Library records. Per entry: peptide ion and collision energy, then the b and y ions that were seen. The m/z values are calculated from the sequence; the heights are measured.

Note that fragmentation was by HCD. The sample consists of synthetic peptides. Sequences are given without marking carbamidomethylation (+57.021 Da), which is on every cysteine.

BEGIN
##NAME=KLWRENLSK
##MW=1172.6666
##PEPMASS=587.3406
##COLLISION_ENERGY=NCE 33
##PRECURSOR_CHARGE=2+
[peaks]
x 147.113, h 95, label y1; x 234.145, h 71, label y2; x 470.772, h 21, label b7++; x 514.288, h 26, label b8++; x 523.293, h 24, label y8++;
x 827.452, h 45, label b6; x 932.495, h 86, label y7; x 940.536, h 33, label b7; x 1027.568, h 31, label b8; x 1045.579, h 100, label y8
END

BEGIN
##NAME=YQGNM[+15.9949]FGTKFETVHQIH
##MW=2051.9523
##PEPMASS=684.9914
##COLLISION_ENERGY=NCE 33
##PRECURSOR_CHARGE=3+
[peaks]
x 156.077, h 100, label y1; x 267.643, h 4, label y4++; x 269.161, h 27, label y2; x 292.129, h 27, label b2; x 317.177, h 1, label y5++;
x 349.151, h 4, label b3; x 367.701, h 2, label y6++; x 397.219, h 12, label y3; x 463.194, h 2, label b4; x 505.756, h 2, label y8++;
x 534.278, h 24, label y4; x 569.804, h 3, label y9++; x 620.328, h 3, label y10++; x 633.347, h 5, label y5; x 648.838, h 5, label y11++;
x 722.373, h 7, label y12++; x 734.394, h 12, label y6; x 863.437, h 8, label y7; x 881.422, h 13, label y15++; x 945.452, h 2, label y16++;
x 1010.505, h 13, label y8; x 1138.600, h 4, label y9; x 1239.648, h 2, label y10; x 1296.670, h 4, label y11; x 1443.738, h 2, label y12
END

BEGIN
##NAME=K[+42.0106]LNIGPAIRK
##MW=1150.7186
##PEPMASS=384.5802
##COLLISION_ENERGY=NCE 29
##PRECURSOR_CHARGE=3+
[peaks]
x 147.113, h 2, label y1; x 284.197, h 33, label b2; x 284.676, h 5, label b5++; x 292.698, h 53, label y5++; x 303.214, h 6, label y2;
x 321.208, h 25, label y6++; x 377.750, h 8, label y7++; x 398.240, h 87, label b3; x 416.298, h 27, label y3; x 434.772, h 12, label y8++;
x 487.335, h 67, label y4; x 491.314, h 10, label y9++; x 511.324, h 22, label b4; x 568.345, h 13, label b5; x 584.388, h 100, label y5;
x 641.409, h 67, label y6; x 754.493, h 9, label y7; x 868.536, h 1, label y8
END

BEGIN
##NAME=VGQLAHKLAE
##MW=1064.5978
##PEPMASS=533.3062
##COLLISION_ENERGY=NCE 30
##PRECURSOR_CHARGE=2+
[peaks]
x 148.060, h 23, label y1; x 157.097, h 18, label b2; x 219.098, h 39, label y2; x 285.156, h 76, label b3; x 299.171, h 9, label y5++;
x 332.182, h 7, label y3; x 367.719, h 4, label b7++; x 391.232, h 9, label y7++; x 398.240, h 14, label b4; x 424.261, h 30, label b8++;
x 455.261, h 24, label y8++; x 459.780, h 64, label b9++; x 460.277, h 53, label y4; x 469.277, h 11, label b5; x 483.772, h 100, label y9++;
x 597.336, h 58, label y5; x 606.336, h 17, label b6; x 668.373, h 78, label y6; x 734.431, h 21, label b7; x 781.457, h 47, label y7;
x 847.515, h 22, label b8; x 909.515, h 5, label y8; x 918.552, h 8, label b9; x 966.537, h 17, label y9
END

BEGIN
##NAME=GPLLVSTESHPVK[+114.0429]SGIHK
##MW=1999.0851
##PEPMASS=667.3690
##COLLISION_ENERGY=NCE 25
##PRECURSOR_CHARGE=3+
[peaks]
x 147.113, h 2, label y1; x 155.081, h 15, label b2; x 268.166, h 26, label b3; x 284.172, h 2, label y2; x 381.250, h 16, label b4;
x 480.318, h 15, label b5; x 490.288, h 4, label y8++; x 541.309, h 1, label y5; x 558.817, h 2, label y9++; x 567.350, h 2, label b6;
x 602.333, h 4, label y10++; x 666.855, h 4, label y11++; x 717.378, h 13, label y12++; x 760.894, h 83, label y13++; x 783.447, h 2, label y6;
x 802.426, h 1, label b15++; x 810.429, h 100, label y14++; x 858.968, h 2, label b16++; x 866.971, h 50, label y15++; x 923.513, h 13, label y16++;
x 927.497, h 1, label b17++; x 979.568, h 10, label y8; x 1021.531, h 3, label b10; x 1116.627, h 1, label y9; x 1203.659, h 1, label y10
END